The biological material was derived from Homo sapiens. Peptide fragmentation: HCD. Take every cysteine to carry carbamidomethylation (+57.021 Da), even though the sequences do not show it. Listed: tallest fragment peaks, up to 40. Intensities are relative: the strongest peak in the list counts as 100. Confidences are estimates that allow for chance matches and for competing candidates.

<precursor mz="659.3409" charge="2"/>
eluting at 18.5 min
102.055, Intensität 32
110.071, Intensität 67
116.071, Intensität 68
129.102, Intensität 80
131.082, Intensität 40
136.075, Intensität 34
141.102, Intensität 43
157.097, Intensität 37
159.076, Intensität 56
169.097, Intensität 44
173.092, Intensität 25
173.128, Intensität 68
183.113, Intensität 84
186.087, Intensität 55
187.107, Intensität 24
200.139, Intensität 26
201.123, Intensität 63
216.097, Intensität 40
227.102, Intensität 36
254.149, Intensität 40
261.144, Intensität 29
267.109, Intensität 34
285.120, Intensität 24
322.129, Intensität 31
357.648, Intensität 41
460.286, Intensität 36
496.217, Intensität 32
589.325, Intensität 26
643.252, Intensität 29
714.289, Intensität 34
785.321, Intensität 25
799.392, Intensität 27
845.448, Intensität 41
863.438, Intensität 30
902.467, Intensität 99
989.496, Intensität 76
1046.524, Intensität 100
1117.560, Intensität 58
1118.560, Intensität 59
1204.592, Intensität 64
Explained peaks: 460.286 [y4], 589.325 [y5], 845.448 [y8], 902.467 [y9], 989.496 [y10], 1046.524 [y11], 1117.560 [y12], 1204.592 [y13], 201.123 [b2], 183.113 [b2-H2O], 254.149 [b3-H2O], 173.128 [a2], 131.082 [int. SA-CO], 159.076 [int. SA], 186.087 [int. GQ], 216.097 [int. SAG], 102.055 [imm(E)], 1118.560 [y12 isotope]
Ranking: {"ISAGSGGQAERTIA": "confident"}
Mods: none
Molecular formula: C53H92N18O21
Calculated mass: 1316.6684 Da
Mass error: -0.9 ppm
Bonds covered: 8 of 13
Observed mass: 1316.667 Da
Order not fixed by the main ion series: G7-A9, R11-A14